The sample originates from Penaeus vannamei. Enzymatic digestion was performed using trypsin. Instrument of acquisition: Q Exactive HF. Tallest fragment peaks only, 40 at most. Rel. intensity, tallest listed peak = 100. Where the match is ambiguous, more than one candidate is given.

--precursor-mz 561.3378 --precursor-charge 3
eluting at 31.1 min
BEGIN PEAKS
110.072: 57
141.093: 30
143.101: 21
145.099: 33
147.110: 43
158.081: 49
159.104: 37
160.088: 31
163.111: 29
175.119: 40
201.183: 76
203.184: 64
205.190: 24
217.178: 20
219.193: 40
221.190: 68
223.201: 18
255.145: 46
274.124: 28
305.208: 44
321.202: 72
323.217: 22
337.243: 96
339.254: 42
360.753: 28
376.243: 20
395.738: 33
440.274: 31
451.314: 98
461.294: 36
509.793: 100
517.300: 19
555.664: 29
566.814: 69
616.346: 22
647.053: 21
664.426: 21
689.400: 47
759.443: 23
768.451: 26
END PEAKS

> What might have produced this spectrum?
(itraq8)-LRSEIDNVK(itraq8) (probable, 95%)

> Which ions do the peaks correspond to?
y1: 451.31
y3: 664.43
b4^2: 395.74
b6^2: 509.79
b7^2: 566.81
b8^2: 616.35
p-NH3^3: 555.66

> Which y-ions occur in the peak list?
y1 and y3.

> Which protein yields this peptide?
Keratin, type II cytoskeletal 1 (KRT1, P04264, Homo sapiens), residues 408 to 416.

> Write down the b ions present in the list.
b4, b6, b7 and b8.

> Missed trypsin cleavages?
The sequence shows 1: after R2.